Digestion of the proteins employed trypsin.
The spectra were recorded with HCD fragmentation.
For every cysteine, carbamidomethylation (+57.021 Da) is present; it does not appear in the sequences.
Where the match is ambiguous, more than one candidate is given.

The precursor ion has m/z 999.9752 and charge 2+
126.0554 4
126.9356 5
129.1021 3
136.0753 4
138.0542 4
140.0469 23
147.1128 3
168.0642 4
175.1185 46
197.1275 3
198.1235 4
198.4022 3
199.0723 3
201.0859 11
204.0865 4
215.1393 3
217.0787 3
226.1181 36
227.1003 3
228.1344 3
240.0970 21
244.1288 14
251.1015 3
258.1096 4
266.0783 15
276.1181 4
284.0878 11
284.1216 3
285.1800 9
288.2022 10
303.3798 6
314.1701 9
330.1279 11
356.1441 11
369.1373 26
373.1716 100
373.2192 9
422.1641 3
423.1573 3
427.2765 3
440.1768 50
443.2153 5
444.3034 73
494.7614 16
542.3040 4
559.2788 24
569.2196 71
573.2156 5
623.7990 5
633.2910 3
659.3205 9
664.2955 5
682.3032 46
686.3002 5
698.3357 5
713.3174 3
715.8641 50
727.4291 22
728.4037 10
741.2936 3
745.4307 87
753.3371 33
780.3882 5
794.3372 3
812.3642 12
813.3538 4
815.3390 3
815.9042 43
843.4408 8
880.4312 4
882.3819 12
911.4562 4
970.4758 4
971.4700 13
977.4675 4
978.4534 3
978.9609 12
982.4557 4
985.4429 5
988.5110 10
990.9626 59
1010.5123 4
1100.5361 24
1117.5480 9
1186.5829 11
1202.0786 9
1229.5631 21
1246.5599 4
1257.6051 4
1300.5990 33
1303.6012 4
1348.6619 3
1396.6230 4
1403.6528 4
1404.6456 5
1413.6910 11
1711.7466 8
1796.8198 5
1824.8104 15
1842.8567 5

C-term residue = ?
R = arginine.

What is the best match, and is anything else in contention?
(pyro)-QQEAELAEEQDSVDRIR (99%)

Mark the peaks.
175.1185,y1
201.0859,internal EA
240.0970,b2
258.1096,internal QE
288.2022,y2
314.1701,internal AEL
330.1279,internal EAE
369.1373,b3
422.1641,b4-H2O
427.2765,y3-NH3
440.1768,b4
443.2153,internal EAEL
444.3034,y3
494.7614,y8^2
542.3040,y4-NH3
559.2788,y9^2
569.2196,b5
623.7990,y10^2
659.3205,y11^2
664.2955,b6-H2O
682.3032,b6
715.8641,y12^2
728.4037,y6-NH3
745.4307,y6
753.3371,b7
780.3882,y13^2
815.9042,y14^2
880.4312,y15^2
882.3819,b8
988.5110,y8
990.9626,precursor-H2O^2
1100.5361,y9-NH3
1117.5480,y9
1229.5631,y10-NH3
1300.5990,y11-NH3
1413.6910,y12-NH3
1711.7466,b15
1796.8198,a16
1824.8104,b16

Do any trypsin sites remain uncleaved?
Yes; the enzyme missed 1, after R15.

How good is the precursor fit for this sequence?
By calculation the m/z is 999.9718, which means an error of +3.4 ppm.